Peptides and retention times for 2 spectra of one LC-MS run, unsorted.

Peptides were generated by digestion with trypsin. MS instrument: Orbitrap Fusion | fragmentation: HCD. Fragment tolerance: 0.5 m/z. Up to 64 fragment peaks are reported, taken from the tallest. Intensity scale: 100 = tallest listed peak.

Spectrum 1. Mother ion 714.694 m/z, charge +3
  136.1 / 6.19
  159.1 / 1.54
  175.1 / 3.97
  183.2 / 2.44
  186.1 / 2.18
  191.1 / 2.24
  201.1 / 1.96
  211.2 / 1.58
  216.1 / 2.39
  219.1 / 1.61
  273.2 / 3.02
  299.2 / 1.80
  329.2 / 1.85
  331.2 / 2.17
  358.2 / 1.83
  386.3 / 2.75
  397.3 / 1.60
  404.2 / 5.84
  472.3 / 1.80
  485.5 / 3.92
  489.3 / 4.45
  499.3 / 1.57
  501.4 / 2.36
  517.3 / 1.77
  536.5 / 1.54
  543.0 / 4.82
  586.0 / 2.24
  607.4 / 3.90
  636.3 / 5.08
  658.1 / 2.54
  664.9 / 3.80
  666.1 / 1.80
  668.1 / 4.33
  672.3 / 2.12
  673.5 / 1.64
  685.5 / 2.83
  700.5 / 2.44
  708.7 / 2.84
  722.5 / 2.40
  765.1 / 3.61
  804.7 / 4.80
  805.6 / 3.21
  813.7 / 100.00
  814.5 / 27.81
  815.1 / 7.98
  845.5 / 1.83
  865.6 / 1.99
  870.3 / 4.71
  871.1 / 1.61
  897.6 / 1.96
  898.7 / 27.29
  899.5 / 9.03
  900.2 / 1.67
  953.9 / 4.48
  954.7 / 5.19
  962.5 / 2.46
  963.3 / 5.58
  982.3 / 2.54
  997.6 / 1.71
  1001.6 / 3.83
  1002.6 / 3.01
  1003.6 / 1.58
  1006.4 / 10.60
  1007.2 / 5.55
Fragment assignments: y(13) 2+ or y(6) = 813.7 | y(15) 2+ = 898.7 | y(17) 2+ = 1006.4 | b(4) = 404.2 | y(1) = 175.1 | y(9) 2+ = 607.4 | y(10) 2+ = 664.9 | y(12) 2+ = 765.1 | b(4)-H2O = 386.3 | y(16) 2+ = 962.5 | y(5) = 700.5 | a(2) = 191.1
Ranked matches: {"MSQGIPLSDEDRLPWLER": "99%"}
tR = 91.8 min

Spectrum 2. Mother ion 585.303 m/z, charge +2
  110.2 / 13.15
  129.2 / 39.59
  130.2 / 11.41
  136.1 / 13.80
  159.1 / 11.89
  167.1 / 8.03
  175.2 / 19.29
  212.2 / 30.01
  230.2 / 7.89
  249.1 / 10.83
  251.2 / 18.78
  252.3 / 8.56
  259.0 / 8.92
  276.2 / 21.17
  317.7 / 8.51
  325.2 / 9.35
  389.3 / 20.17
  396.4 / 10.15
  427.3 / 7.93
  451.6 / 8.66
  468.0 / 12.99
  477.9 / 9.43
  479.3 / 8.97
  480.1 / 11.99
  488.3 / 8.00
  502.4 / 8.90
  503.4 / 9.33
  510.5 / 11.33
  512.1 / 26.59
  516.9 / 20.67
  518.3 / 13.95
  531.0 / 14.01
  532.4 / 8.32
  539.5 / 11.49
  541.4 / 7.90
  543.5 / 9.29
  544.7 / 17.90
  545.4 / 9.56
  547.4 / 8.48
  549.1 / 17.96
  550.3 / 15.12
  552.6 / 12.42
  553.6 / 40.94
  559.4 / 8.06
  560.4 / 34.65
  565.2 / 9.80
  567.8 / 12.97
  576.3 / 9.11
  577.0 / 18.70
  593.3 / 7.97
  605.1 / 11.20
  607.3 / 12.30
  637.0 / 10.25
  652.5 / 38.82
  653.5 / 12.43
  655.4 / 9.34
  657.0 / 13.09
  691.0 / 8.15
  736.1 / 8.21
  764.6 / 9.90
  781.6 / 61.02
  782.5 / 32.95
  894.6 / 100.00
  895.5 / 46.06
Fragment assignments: y(7) = 894.6 | y(6) = 781.6 | y(7) isotope = 895.5 | y(5) = 652.5 | y(6) isotope = 782.5 | y(8) 2+ = 512.1 | b(2) = 276.2 | b(3) = 389.3 | y(1) = 175.2 | b(4) = 518.3 | Imm-Y = 136.1 | y(5) isotope = 653.5 | precursor-H2O 2+ = 576.3
Ranked matches: {"M(+15.99)KLESNYLR": "99%"}
tR = 29.9 min